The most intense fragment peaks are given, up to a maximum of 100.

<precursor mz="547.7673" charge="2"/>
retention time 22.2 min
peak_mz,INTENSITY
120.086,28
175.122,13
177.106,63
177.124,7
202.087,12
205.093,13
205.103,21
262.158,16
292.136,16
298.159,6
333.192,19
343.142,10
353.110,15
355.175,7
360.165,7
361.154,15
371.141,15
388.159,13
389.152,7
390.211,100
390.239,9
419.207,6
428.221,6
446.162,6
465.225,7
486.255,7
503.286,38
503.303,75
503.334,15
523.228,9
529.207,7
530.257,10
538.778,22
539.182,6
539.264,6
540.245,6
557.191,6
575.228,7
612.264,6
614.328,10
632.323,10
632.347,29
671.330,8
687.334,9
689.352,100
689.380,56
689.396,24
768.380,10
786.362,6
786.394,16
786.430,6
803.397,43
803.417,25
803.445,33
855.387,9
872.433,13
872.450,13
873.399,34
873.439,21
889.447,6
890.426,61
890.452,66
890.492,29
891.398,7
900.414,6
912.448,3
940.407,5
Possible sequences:
1. GFSNGELGASR | almost certain
Chemical formula: C45H71N15O17 | Calculated monoisotopic mass: 1093.5152 Da | Precursor error: +4.4 ppm | Explained intensity: 50% | Cleavages seen: 9 of 10 | Residues the ladder does not order: G1-F2
Ions assigned: y1 = 175.122, y2 = 262.158, y3 = 333.192, y4 = 390.211, y5 = 503.286, y6 = 632.347, y7 = 689.352, y8 = 803.397, y9 = 890.426, b2 = 205.093, b3 = 292.136, y5-NH3 = 486.255, y6-H2O = 614.328, y7-H2O = 671.330, y8-NH3 = 786.362, y9-H2O = 872.433, y9-NH3 = 873.399, b4-H2O = 388.159, b4-NH3 = 389.152, b5-NH3 = 446.162, b6-NH3 = 575.228, b7-H2O = 687.334, a2 = 177.106, p-H2O++ = 538.778, p-NH3++ = 539.264

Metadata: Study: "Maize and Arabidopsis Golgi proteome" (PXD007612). Species listed for the study: Arabidopsis thaliana and Zea mays. Cleavage enzyme: trypsin. Source instrument: TripleTOF 5600.